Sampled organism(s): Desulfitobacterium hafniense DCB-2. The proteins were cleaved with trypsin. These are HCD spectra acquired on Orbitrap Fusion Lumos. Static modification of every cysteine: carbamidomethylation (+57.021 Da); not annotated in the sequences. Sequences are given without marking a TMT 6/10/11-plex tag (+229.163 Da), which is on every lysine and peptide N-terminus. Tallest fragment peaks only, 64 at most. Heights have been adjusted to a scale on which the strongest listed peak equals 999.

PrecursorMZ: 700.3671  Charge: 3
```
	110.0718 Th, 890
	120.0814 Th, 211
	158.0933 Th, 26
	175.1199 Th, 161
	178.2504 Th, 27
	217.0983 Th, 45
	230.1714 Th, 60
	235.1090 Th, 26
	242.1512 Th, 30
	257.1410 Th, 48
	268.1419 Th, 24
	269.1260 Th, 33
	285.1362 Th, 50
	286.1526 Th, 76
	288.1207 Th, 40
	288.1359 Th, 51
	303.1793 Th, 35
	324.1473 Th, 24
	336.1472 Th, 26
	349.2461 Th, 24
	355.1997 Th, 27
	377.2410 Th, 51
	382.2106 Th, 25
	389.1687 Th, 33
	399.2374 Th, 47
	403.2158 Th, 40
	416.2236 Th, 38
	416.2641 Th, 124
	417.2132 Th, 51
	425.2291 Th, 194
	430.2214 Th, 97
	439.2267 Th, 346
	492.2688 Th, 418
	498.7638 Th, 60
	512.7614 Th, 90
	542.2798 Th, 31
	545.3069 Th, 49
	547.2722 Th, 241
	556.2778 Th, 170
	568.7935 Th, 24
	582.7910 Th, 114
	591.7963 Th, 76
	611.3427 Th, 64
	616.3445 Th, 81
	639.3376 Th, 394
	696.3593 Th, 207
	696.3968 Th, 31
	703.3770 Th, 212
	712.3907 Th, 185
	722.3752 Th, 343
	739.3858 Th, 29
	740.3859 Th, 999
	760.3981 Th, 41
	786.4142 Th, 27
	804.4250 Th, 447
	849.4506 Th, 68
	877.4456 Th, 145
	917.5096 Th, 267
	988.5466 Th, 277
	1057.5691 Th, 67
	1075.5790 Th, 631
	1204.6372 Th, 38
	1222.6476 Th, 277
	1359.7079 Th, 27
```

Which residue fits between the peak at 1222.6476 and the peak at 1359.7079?
Difference 137.0603, in line with histidine (H) (residue mass 137.0589).

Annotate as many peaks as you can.
110.0718 (Imm-H) | 120.0814 (Imm-F) | 158.0933 (y_1-NH3) | 175.1199 (y_1) | 217.0983 (FS-H2O internal) | 230.1714 (tag ion) | 235.1090 (FS internal) | 242.1512 (LQ internal) | 257.1410 (HF-CO internal) | 285.1362 (HF internal) | 286.1526 (y_2-NH3) | 288.1207 (SAE internal) | 303.1793 (y_2) | 349.2461 (a_1) | 377.2410 (b_1) | 389.1687 (TSAE internal) | 399.2374 (y_3-NH3) | 416.2641 (y_3) | 430.2214 (b_5-H2O 2+) | 439.2267 (b_5 2+) | 492.2688 (b_2) | 512.7614 (b_6 2+) | 545.3069 (y_4) | 547.2722 (b_7-H2O 2+) | 556.2778 (b_7 2+) | 582.7910 (b_8-H2O 2+) | 591.7963 (b_8 2+) | 611.3427 (a_3) | 616.3445 (y_5) | 639.3376 (b_3) | 703.3770 (y_6) | 712.3907 (a_4) | 722.3752 (b_4-H2O) | 740.3859 (b_4) | 786.4142 (y_7-H2O) | 804.4250 (y_7) | 849.4506 (a_5) | 877.4456 (b_5) | 917.5096 (y_8) | 988.5466 (y_9) | 1057.5691 (y_10-H2O) | 1075.5790 (y_10) | 1204.6372 (y_11-H2O) | 1222.6476 (y_11) | 1359.7079 (y_12)

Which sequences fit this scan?
FDFTHFSALTSAELQR
Confidence in the match: 99%

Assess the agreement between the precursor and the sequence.
Referenced to the computed m/z of 700.3635, the error is +5.2 ppm.